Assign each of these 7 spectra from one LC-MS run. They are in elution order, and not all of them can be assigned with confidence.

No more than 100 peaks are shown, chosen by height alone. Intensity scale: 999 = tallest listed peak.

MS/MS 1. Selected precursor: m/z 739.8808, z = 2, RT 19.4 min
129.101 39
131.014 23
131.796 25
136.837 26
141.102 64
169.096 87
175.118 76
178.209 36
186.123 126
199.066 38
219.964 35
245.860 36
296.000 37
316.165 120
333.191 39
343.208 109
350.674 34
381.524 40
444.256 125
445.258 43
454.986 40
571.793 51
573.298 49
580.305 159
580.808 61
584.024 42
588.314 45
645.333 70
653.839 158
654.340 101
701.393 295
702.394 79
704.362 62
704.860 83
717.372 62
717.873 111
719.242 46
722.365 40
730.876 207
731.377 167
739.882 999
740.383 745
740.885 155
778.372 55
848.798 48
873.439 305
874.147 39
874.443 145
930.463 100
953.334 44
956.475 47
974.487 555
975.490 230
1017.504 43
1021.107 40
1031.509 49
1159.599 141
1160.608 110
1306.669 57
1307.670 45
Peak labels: y1 175.118, y3 343.208, y4 444.256, y5 573.298, y6 701.393, y8 873.439, y9 974.487, y10 1159.599, y10^2 580.305, y11 1306.669, y11^2 653.839, y12^2 704.362, b7 778.372, y9-18 956.475, y10-17^2 571.793, b5-18 588.314, b6-18 645.333, b9-18 1017.504, prec-18^2 730.876, prec^2 739.882, internal-PA-28 141.102, internal-PA 169.096, internal-FK(cam) 333.191, y4 iso1 445.258, y10^2 iso1 580.808, y11^2 iso1 654.340, y6 iso1 702.394, y12^2 iso1 704.860, prec-18^2 iso1 731.377, prec^2 iso1 740.383, prec^2 iso2 740.885, y8 iso1 874.443, y9 iso1 975.490, y10 iso1 1160.608, y11 iso1 1307.670
Call: ATFK(cam)TGDKETPAR (moderate)

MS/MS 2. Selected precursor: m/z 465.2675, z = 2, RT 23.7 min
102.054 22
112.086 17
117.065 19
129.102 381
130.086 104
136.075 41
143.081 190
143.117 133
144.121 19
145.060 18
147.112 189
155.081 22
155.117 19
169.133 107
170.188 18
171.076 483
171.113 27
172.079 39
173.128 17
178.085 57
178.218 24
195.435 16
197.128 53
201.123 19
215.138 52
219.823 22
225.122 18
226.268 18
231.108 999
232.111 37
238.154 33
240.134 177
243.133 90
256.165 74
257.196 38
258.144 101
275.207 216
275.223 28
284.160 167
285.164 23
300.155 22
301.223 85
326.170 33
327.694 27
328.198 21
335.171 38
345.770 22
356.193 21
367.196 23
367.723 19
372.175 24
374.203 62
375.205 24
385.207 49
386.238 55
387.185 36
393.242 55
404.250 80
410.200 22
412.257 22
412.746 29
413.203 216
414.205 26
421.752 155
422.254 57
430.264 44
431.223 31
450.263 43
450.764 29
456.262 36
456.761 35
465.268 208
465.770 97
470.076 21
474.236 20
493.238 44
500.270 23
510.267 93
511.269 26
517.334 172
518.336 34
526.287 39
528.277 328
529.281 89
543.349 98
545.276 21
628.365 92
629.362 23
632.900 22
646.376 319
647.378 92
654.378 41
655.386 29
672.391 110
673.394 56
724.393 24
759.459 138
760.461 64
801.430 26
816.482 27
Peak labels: y1 147.112, y2 275.207, y3 404.250, y4 517.334, y5 646.376, y6 759.459, y7 816.482, b2 171.076, b3 284.160, b4 413.203, b5 526.287, y1-18 129.102, y1-17 130.086, y2-18 257.196, y3-18 386.238, y5-18 628.365, a2 143.081, a3 256.165, a4 385.207, prec-18^2 456.262, prec^2 465.268, internal-GLE 300.155, internal-EIE 372.175, internal-EIEK 500.270, immonium E 102.054, b2 iso1 172.079, b3 iso1 285.164, b4 iso1 414.205, prec-18^2 iso1 456.761, prec^2 iso1 465.770, y4 iso1 518.336, y5 iso1 647.378, y6 iso1 760.461
Call: (+26)-SGLEIEKK (strong)
Calculated monoisotopic mass: 928.5229 Da

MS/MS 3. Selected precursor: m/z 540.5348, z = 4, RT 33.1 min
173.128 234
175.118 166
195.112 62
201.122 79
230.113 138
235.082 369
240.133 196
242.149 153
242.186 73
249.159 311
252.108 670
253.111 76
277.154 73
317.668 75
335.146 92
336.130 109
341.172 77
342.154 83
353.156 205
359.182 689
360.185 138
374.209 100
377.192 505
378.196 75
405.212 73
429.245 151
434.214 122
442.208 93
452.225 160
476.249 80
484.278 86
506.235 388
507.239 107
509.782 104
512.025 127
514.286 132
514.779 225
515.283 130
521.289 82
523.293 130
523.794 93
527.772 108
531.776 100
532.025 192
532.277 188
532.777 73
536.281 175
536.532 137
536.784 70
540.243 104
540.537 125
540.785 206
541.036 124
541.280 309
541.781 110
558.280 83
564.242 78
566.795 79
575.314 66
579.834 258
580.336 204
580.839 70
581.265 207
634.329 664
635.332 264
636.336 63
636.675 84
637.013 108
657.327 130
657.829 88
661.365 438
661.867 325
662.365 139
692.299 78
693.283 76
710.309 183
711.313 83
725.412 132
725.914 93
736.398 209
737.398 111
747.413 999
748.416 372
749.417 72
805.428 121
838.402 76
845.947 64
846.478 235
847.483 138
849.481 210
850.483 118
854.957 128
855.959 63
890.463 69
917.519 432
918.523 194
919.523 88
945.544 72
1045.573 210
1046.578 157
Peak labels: y1 175.118, y2 377.192, y3 506.235, y4 634.329, y4^2 317.668, y5 747.413, y5^2 374.209, y6 846.478, y7 917.519, y8 1045.573, y8^2 523.293, y9^2 579.834, y10^2 661.365, y11^2 725.412, y15^3 636.675, y16^4 512.025, b2 252.108, b3 353.156, b4 452.225, b5 581.265, b6 710.309, b7 838.402, b11^2 657.327, y2-18 359.182, y8-18^2 514.286, y8-17^2 514.779, y13-17^2 845.947, b2-17 235.082, b3-18 335.146, b3-17 336.130, b4-18 434.214, b5-17 564.242, b6-18 692.299, b6-17 693.283, prec-17^4 536.281, prec^4 540.537, internal-TV-28 173.128, internal-TV 201.122, internal-IQ 242.149, internal-LK 242.186, internal-YI-28 249.159, internal-YI 277.154, internal-YIQ 405.212, internal-YIQA 476.249, b2 iso1 253.111, y2-18 iso1 360.185, y2 iso1 378.196, y3 iso1 507.239, y8-17^2 iso1 515.283, y8^2 iso1 523.794, prec-17^4 iso1 536.532, prec-17^4 iso2 536.784, prec^4 iso1 540.785, prec^4 iso2 541.036, y9^2 iso1 580.336, y9^2 iso2 580.839, y4 iso1 635.332, y4 iso2 636.336, y15^3 iso1 637.013, b11^2 iso1 657.829, y10^2 iso1 661.867, y10^2 iso2 662.365, b6 iso1 711.313, y11^2 iso1 725.914, y5 iso1 748.416, y5 iso2 749.417, y6 iso1 847.483, y7 iso1 918.523, y7 iso2 919.523, y8 iso1 1046.578
Call: NHTVEEKYIQAVLKEW(ox)R (strong)
Calculated monoisotopic mass: 2158.1171 Da

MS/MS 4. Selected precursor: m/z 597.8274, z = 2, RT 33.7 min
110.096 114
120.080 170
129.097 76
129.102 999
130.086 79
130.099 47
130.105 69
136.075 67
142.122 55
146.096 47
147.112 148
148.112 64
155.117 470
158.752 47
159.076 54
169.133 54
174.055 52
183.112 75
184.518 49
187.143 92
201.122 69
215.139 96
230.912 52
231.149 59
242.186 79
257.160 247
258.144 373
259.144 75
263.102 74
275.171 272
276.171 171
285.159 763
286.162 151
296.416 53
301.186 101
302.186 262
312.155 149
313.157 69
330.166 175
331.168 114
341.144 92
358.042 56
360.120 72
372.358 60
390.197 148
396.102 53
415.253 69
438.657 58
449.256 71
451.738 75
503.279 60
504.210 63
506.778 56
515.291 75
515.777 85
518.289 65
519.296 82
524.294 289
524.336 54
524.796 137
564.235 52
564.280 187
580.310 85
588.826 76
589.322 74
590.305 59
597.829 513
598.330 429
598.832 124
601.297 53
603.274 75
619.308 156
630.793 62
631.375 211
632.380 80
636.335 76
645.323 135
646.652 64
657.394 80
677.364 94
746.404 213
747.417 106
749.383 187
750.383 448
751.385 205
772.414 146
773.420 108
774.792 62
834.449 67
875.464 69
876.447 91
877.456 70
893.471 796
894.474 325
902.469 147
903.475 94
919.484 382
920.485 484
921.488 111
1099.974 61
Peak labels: y1 147.112, y2 275.171, y3 390.197, y4 518.289, y5 631.375, y6 746.404, y7 893.471, b2 302.186, b3 449.256, b4 564.280, b5 677.364, b7 920.485, y1-18 129.102, y1-17 130.086, y2-18 257.160, y2-17 258.144, y7-18 875.464, y7-17 876.447, b2-17 285.159, b7-18 902.469, b7-18^2 451.738, a1 146.096, prec-18^2 588.826, prec^2 597.829, internal-LK 242.186, internal-FD 263.102, internal-KF 276.171, immonium F 120.080, y1-18 iso1 130.105, b2-17 iso1 286.162, prec^2 iso1 598.330, prec^2 iso2 598.832, y5 iso1 632.380, y7-17 iso1 877.456, y7 iso1 894.474, b7-18 iso1 903.475, b7 iso1 921.488
Call: (+26)-FKFDLKDQK (weak)

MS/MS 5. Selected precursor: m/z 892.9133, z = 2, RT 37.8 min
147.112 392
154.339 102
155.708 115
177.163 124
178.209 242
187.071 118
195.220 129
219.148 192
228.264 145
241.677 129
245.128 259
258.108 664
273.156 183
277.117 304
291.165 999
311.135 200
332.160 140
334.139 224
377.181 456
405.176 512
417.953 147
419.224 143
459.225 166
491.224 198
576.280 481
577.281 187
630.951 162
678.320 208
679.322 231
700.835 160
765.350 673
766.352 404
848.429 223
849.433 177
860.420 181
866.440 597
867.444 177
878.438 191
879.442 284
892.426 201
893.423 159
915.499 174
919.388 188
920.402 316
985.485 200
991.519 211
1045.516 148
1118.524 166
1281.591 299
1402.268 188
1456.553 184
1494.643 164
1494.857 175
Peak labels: y1 147.112, y3 291.165, y7 866.440, y9 1118.524, y10 1281.591, b3 258.108, b4 405.176, b8 919.388, y3-18 273.156, y4-18 491.224, y7-18 848.429, y8-18 985.485, a4 377.181, internal-GEF 334.139, internal-PFLW(diox) 576.280, internal-PFLW(diox) iso1 577.281, y7-18 iso1 849.433, y7 iso1 867.444
Call: AGEFVYDHPFLW(diox)GSK (strong)
Calculated monoisotopic mass: 1783.8206 Da

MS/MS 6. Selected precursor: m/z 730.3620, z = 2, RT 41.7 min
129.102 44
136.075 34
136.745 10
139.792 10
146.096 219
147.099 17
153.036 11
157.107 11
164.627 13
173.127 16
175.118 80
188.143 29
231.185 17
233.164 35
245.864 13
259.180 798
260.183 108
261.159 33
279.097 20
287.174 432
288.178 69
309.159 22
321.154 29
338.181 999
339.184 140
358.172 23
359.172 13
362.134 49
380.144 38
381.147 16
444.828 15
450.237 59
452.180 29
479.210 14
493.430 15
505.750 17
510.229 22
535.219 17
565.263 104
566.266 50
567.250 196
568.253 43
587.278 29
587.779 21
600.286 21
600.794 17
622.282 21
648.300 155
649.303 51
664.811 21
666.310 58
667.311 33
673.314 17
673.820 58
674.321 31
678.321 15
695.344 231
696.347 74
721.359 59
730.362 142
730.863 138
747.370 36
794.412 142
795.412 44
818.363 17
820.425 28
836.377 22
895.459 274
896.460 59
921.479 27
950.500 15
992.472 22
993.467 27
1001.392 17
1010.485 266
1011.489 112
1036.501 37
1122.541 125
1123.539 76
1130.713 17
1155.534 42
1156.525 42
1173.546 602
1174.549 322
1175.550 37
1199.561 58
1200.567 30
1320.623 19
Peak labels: y1 175.118, y2 338.181, y4 510.229, y5 567.250, y6 695.344, y7 794.412, y8 895.459, y9 1010.485, y9^2 505.750, y10 1173.546, y10^2 587.278, y11 1320.623, b2 287.174, b3 450.237, b4 565.263, b5 666.310, b8 950.500, b10 1122.541, y1-18 157.107, y2-17 321.154, y6-17 678.321, y9-18 992.472, y9-17 993.467, y10-18 1155.534, b5-18 648.300, b6-18 747.370, a2 259.180, prec-18^2 721.359, prec^2 730.362, internal-YD 279.097, internal-KGGD 358.172, internal-YDT-18 362.134, internal-YDT 380.144, internal-YDTV 479.210, immonium Y 136.075, a2 iso1 260.183, b2 iso1 288.178, y2 iso1 339.184, internal-YDT iso1 381.147, b4 iso1 566.266, y5 iso1 568.253, y10^2 iso1 587.779, b5-18 iso1 649.303, b5 iso1 667.311, y6 iso1 696.347, prec^2 iso1 730.863, y7 iso1 795.412, y8 iso1 896.460, y9 iso1 1011.489, b10 iso1 1123.539, y10 iso1 1174.549, y10 iso2 1175.550
Call: (+26)-LFYDTVKGGDYR (weak)

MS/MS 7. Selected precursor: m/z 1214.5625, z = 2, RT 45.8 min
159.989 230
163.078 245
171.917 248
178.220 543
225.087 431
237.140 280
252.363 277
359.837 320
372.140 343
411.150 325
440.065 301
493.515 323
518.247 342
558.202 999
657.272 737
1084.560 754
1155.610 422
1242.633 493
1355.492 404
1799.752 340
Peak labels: y11 1084.560, y12 1155.610, y13 1242.633, b3 372.140, b5 558.202, b6 657.272, b2-18 225.087, b4-18 411.150
Call: (ac)-EAEGEVWVDESAPINDATSAAPK (weak)

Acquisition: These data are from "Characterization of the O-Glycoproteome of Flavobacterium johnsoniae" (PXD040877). The sample derives from Flavobacterium johnsoniae UW101. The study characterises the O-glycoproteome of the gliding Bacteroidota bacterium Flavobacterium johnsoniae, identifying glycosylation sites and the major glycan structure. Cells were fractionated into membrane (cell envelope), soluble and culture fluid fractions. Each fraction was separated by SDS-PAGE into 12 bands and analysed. The sample: strain: UW101; extract: SDS-PAGE gel bands, trypsin digest. Digestion was done with trypsin. Instrument of acquisition: Orbitrap Fusion Lumos.